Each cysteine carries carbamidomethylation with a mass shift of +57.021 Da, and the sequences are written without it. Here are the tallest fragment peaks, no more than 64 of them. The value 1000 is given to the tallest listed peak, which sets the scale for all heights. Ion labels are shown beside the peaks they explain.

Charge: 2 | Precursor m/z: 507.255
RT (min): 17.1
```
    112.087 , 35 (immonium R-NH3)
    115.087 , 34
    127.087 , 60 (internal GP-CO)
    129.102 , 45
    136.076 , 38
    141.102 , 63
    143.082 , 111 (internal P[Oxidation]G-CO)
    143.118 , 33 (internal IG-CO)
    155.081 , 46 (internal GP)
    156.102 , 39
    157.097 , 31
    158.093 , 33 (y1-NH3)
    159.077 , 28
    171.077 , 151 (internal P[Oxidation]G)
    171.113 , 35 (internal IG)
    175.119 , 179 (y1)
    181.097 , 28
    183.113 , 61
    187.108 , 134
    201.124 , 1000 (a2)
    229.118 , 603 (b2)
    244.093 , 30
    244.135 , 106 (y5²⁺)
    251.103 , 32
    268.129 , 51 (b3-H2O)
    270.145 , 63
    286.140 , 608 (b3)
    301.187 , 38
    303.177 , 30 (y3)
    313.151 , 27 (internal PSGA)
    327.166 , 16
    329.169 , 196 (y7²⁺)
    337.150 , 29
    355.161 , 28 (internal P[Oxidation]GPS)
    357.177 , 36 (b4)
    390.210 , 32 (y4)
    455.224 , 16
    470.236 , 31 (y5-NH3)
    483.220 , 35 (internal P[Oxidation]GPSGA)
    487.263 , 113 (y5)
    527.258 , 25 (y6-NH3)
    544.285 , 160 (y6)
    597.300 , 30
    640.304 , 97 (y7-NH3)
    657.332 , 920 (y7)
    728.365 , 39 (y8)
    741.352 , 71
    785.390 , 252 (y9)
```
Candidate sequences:
#1 DIGAP[Oxidation]GPSGAR (low)
#2 DLGAP[Oxidation]GPSGAR (low)
Leucine and isoleucine cannot be told apart here.
Neutral mass: 1012.495 Da

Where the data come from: Peptides were generated by digestion with trypsin. Spectra from Q Exactive.